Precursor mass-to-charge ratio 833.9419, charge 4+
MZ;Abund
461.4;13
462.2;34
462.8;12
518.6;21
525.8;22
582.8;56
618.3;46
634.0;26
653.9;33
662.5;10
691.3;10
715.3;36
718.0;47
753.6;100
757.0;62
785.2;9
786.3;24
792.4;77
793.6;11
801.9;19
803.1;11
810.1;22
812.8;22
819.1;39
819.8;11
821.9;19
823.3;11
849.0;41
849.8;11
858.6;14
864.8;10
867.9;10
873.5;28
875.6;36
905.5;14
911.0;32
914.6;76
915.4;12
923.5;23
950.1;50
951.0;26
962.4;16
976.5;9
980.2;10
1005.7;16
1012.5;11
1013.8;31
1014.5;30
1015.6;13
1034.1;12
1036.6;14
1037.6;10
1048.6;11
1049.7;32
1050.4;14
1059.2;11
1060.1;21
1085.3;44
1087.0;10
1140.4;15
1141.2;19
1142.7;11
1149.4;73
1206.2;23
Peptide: [TMT6plex]-DQLEAHIQAAQAMLAMDTDETSK[TMT6plex]K[TMT6plex]
Estimated probability: 99%
Mods: a TMT 6/10/11-plex tag on the N-terminus, a TMT 6/10/11-plex tag on K23 and a TMT 6/10/11-plex tag on K24 | Elemental formula: C133[13C]12H241N34[15N]3O47S2 | Intensity explained: 67% | Backbone bonds with an ion: 15 of 23 | Order not shown by the fragments: D1-E4, T18-D19, E20-K24
Ions assigned: 462.2 [b_6++], 525.8 [y_5++], 582.8 [b_8++], 618.3 [b_9++], 634.0 [y_7++ or y_13+++], 653.9 [b_10++], 715.3 [b_4], 718.0 [b_11++], 753.6 [b_12++], 757.0 [y_9++], 786.3 [b_5], 792.4 [y_10++], 810.1 [b_13-H2O++], 819.1 [b_13++], 849.0 [y_11++], 875.6 [b_14++], 911.0 [b_15++], 914.6 [y_12++], 923.5 [b_6], 950.1 [y_13++], 976.5 [b_16++], 1013.8 [y_14++], 1034.1 [b_17++], 1036.6 [b_7], 1037.6 [b_7 isotope], 1049.7 [y_15++], 1085.3 [y_16++], 1149.4 [y_17++]

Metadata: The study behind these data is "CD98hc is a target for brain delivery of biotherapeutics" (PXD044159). Species of origin: Homo sapiens. The peptides come from proteins digested with trypsin. Which instrument and fragmentation? Orbitrap Fusion and CID. Expect fragment mass errors of up to 0.5 m/z.